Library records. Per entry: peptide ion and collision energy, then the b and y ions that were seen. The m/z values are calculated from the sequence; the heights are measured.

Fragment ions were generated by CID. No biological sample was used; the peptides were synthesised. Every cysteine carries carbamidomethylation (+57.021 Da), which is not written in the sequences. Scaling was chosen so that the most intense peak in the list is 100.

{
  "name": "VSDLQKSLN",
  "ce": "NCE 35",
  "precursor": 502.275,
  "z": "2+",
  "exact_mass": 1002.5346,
  "data": [[187.11, 24, "b2"], [246.14, 9, "y2"], [302.13, 35, "b3"], [333.18, 7, "y3"], [336.19, 1, "b6++"], [351.71, 2, "y6++"], [379.71, 4, "b7++"], [409.22, 20, "y7++"], [415.22, 36, "b4"], [436.25, 9, "b8++"], [452.74, 18, "y8++"], [461.27, 60, "y4"], [543.28, 29, "b5"], [589.33, 85, "y5"], [671.37, 12, "b6"], [702.41, 34, "y6"], [758.40, 18, "b7"], [817.44, 80, "y7"], [871.49, 100, "b8"], [904.47, 25, "y8"]]
}

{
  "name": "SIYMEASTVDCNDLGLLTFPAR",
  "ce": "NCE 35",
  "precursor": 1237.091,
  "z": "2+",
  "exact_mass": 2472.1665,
  "data": [[343.21, 1, "y3"], [490.28, 26, "y4"], [495.23, 4, "b4"], [591.32, 35, "y5"], [624.27, 3, "b5"], [688.85, 1, "y12++"], [695.31, 6, "b6"], [704.41, 52, "y6"], [746.37, 3, "y13++"], [782.34, 3, "b7"], [795.90, 2, "y14++"], [817.49, 16, "y7"], [846.42, 2, "y15++"], [874.51, 40, "y8"], [883.39, 3, "b8"], [925.46, 1, "y17++"], [982.46, 6, "b9"], [987.60, 14, "y9"], [989.98, 4, "y18++"], [1055.50, 4, "y19++"], [1097.48, 7, "b10"], [1102.63, 16, "y10"], [1137.03, 3, "y20++"], [1193.57, 16, "y21++"], [1216.67, 16, "y11"], [1257.51, 2, "b11"], [1371.56, 2, "b12"], [1376.70, 16, "y12"], [1486.58, 5, "b13"], [1491.73, 100, "y13"], [1590.79, 19, "y14"], [1599.67, 8, "b14"], [1656.69, 4, "b15"], [1691.84, 13, "y15"], [1769.77, 13, "b16"], [1778.87, 14, "y16"], [1849.91, 9, "y17"], [1882.86, 10, "b17"], [1978.95, 2, "y18"], [1983.90, 8, "b18"]]
}

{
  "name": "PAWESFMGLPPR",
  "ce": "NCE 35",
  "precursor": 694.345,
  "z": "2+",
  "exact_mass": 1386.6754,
  "data": [[272.17, 3, "y2"], [355.18, 5, "b3"], [369.22, 100, "y3"], [482.31, 6, "y4"], [484.22, 13, "b4"], [517.26, 1, "y9++"], [539.33, 20, "y5"], [571.25, 5, "b5"], [610.30, 7, "y10++"], [645.82, 2, "y11++"], [670.37, 15, "y6"], [718.32, 5, "b6"], [817.44, 9, "y7"], [849.36, 9, "b7"], [904.47, 18, "y8"], [906.38, 8, "b8"], [1019.47, 68, "b9"], [1033.51, 8, "y9"], [1116.52, 3, "b10"], [1213.57, 1, "b11"], [1219.59, 10, "y10"], [1290.63, 1, "y11"]]
}

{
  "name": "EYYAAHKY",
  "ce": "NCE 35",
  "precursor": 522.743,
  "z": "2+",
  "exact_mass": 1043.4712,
  "data": [[182.08, 40, "y1"], [259.64, 2, "y4++"], [293.11, 56, "b2"], [295.16, 4, "y5++"], [310.18, 89, "y2"], [368.16, 9, "b6++"], [376.69, 46, "y6++"], [432.21, 100, "b7++"], [447.24, 49, "y3"], [456.18, 20, "b3"], [458.22, 62, "y7++"], [518.27, 1, "y4"], [527.21, 2, "b4"], [589.31, 81, "y5"], [598.25, 8, "b5"], [735.31, 48, "b6"], [752.37, 100, "y6"], [863.40, 43, "b7"], [915.44, 13, "y7"]]
}

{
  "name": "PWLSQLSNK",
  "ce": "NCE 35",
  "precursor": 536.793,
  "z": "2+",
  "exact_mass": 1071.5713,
  "data": [[261.16, 2, "y2"], [284.14, 45, "b2"], [348.19, 7, "y3"], [397.22, 15, "b3"], [461.27, 6, "y4"], [484.26, 3, "b4"], [488.27, 2, "y8++"], [589.33, 5, "y5"], [612.31, 4, "b5"], [676.36, 44, "y6"], [725.40, 7, "b6"], [789.45, 100, "y7"], [812.43, 3, "b7"], [926.47, 6, "b8"], [975.53, 15, "y8"]]
}

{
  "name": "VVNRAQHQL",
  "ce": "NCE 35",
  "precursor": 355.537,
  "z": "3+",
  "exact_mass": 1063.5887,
  "data": [[199.14, 9, "b2"], [403.23, 2, "b7++"], [433.73, 100, "y7++"], [467.25, 3, "b8++"], [483.27, 25, "y8++"]]
}

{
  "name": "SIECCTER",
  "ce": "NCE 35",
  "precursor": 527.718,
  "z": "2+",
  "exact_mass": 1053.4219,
  "data": [[175.12, 7, "y1"], [201.12, 27, "b2"], [304.16, 12, "y2"], [330.17, 13, "b3"], [363.14, 2, "y5++"], [405.21, 14, "y3"], [427.66, 71, "y6++"], [484.20, 6, "y7++"], [490.20, 9, "b4"], [565.24, 22, "y4"], [650.23, 3, "b5"], [725.27, 59, "y5"], [751.27, 2, "b6"], [854.31, 100, "y6"], [880.32, 5, "b7"]]
}

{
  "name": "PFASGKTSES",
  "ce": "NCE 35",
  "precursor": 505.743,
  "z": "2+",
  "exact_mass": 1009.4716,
  "data": [[235.09, 2, "y2"], [245.13, 33, "b2"], [316.17, 17, "b3"], [322.12, 2, "y3"], [345.18, 1, "b7++"], [383.68, 3, "y8++"], [403.20, 8, "b4"], [423.17, 2, "y4"], [453.22, 26, "b9++"], [457.22, 7, "y9++"], [460.22, 3, "b5"], [551.27, 2, "y5"], [588.31, 4, "b6"], [608.29, 17, "y6"], [689.36, 3, "b7"], [695.32, 25, "y7"], [766.36, 100, "y8"], [776.39, 4, "b8"], [905.44, 2, "b9"], [913.43, 14, "y9"]]
}

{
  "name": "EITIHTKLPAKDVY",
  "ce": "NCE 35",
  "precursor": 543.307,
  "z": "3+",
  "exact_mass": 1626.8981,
  "data": [[182.08, 20, "y1"], [243.13, 3, "b2"], [281.15, 3, "y2"], [297.67, 2, "b5++"], [298.16, 1, "y5++"], [344.18, 1, "b3"], [346.68, 75, "y6++"], [396.18, 6, "y3"], [403.23, 24, "y7++"], [412.24, 3, "b7++"], [467.27, 9, "y8++"], [468.78, 25, "b8++"], [517.31, 5, "b9++"], [517.80, 23, "y9++"], [524.27, 13, "y4"], [552.82, 1, "b10++"], [586.33, 17, "y10++"], [594.32, 5, "b5"], [595.31, 8, "y5"], [616.87, 3, "b11++"], [642.87, 11, "y11++"], [674.39, 34, "b12++"], [692.36, 100, "y6"], [693.39, 95, "y12++"], [695.37, 11, "b6"], [723.92, 24, "b13++"], [749.94, 3, "y13++"], [805.45, 27, "y7"], [823.47, 3, "b7"], [936.55, 3, "b8"]]
}

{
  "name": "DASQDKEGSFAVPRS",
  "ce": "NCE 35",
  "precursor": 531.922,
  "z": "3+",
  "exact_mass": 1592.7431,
  "data": [[187.07, 4, "b2"], [229.64, 4, "y4++"], [274.10, 4, "b3"], [338.69, 21, "y6++"], [359.20, 100, "y3"], [382.21, 6, "y7++"], [402.16, 4, "b4"], [410.72, 4, "y8++"], [416.18, 4, "b8++"], [458.27, 60, "y4"], [459.69, 25, "b9++"], [475.24, 4, "y9++"], [517.19, 10, "b5"], [539.29, 2, "y10++"], [568.75, 58, "b11++"], [596.80, 19, "y11++"], [618.28, 46, "b12++"], [645.28, 4, "b6"], [660.83, 17, "y12++"], [666.81, 4, "b13++"], [676.38, 12, "y6"], [704.35, 35, "y13++"], [744.86, 8, "b14++"], [774.33, 4, "b7"], [831.35, 4, "b8"], [918.38, 10, "b9"], [1065.45, 2, "b10"], [1136.49, 4, "b11"]]
}